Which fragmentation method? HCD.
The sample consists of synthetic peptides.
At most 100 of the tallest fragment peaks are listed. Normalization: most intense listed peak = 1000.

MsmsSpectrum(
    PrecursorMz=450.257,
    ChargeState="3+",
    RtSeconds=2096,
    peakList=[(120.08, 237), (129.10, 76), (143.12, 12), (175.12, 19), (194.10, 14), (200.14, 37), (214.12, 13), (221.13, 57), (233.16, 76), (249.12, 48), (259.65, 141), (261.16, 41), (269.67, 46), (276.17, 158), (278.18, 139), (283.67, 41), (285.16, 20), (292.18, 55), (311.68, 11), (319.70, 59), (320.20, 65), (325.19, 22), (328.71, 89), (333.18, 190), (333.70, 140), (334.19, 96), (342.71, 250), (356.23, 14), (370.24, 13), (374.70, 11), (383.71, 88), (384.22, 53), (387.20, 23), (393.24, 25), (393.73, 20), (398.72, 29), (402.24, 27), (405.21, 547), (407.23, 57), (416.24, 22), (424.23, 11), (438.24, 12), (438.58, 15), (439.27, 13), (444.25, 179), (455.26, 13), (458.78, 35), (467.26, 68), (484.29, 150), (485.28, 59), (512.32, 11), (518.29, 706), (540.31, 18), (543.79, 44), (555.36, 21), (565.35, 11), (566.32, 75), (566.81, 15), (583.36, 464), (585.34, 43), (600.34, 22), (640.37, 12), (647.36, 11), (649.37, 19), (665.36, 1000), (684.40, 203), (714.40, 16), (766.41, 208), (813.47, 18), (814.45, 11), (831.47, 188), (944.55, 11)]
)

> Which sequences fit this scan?
AKGLNVTFIETR
Estimated confidence: 98%
Next best: n/a

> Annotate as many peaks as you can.
y1 175.12
y2 276.17
y3 405.21
y4 518.29
y4²⁺ 259.65
y5 665.36
y5²⁺ 333.18
y6 766.41
y6²⁺ 383.71
b2 200.14
b4 370.24
b5 484.29
b6 583.36
b6²⁺ 292.18
b7 684.40
b7²⁺ 342.71
b8 831.47
b8²⁺ 416.24
b9 944.55
y3-H2O 387.20
y3-H2O²⁺ 194.10
y6-H2O²⁺ 374.70
b3-H2O²⁺ 120.08
b5-NH3 467.26
b6-H2O 565.35
b6-NH3²⁺ 283.67
b7-H2O²⁺ 333.70
b7-NH3²⁺ 334.19
b8-H2O 813.47
b8-NH3 814.45
b8-H2O²⁺ 407.23
a6 555.36
p-H2O³⁺ 444.25
internal NV 214.12
internal TF-CO 221.13
internal FI-CO 233.16
internal TF 249.12
internal FI 261.16
internal GLN 285.16

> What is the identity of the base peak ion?
What appears at m/z 665.36 is y5, namely the last 5 residues (FIETR), charge 1+.